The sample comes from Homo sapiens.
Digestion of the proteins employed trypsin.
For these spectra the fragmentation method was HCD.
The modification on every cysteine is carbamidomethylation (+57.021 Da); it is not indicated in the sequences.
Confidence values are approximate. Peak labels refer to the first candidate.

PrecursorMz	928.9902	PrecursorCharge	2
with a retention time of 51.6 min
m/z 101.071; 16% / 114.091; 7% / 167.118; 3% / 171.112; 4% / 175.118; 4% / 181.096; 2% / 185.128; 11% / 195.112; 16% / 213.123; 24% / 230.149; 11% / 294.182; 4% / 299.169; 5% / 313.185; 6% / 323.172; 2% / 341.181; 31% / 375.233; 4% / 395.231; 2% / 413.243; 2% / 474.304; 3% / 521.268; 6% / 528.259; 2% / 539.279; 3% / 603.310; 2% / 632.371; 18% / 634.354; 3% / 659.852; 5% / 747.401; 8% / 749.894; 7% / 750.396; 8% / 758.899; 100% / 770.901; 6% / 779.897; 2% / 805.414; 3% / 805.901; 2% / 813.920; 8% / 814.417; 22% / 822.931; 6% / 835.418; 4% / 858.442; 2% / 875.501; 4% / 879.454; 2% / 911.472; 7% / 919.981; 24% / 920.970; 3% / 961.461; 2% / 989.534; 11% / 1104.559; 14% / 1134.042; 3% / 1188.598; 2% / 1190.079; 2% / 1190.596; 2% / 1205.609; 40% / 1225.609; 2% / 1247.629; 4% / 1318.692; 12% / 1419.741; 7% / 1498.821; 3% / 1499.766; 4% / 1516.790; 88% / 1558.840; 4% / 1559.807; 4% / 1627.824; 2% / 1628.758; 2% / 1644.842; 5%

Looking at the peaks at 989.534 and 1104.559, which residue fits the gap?
The step is 115.025; aspartate (D) has residue mass 115.027 and matches it.

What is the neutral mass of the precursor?
Take the m/z, subtract 1.00728, multiply what remains by 2, and you get 1855.966 Da.

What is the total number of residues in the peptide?
Length: 17 residues.

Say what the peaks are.
175.118  y1
375.233  y3
474.304  y4
632.371  y6
747.401  y7
875.501  y8
989.534  y9
1104.559  y10
1205.609  y11
603.310  y11 2+
1318.692  y12
659.852  y12 2+
1419.741  y13
1516.790  y14
758.899  y14 2+
1644.842  y15
822.931  y15 2+
858.442  y16 2+
213.123  b2
341.181  b3
539.279  b5
1225.609  b11
1188.598  y11-NH3
1499.766  y14-NH3
749.894  y14-H2O 2+
750.396  y14-NH3 2+
1627.824  y15-NH3
813.920  y15-H2O 2+
814.417  y15-NH3 2+
195.112  b2-H2O
323.172  b3-H2O
521.268  b5-H2O
634.354  b6-H2O
114.091  a1
185.128  a2
313.185  a3
919.981  precursor-H2O 2+
101.071  immonium Q

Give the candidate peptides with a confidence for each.
  [Acetyl]-VAQPTITDNKDGTVTVR (high, 99%)

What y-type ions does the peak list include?
y1, y3, y4, y6, y7, y8, y9, y10, y11, y12, y13, y14, y15 and y16.

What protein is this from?
Filamin-A (FLNA, P21333), residues 1815 to 1831.

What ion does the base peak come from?
The peak at m/z 758.899 is the ion y14 2+, which here means the last 14 residues (PTITDNKDGTVTVR), charge 2+.

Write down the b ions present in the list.
b2, b3, b5 and b11.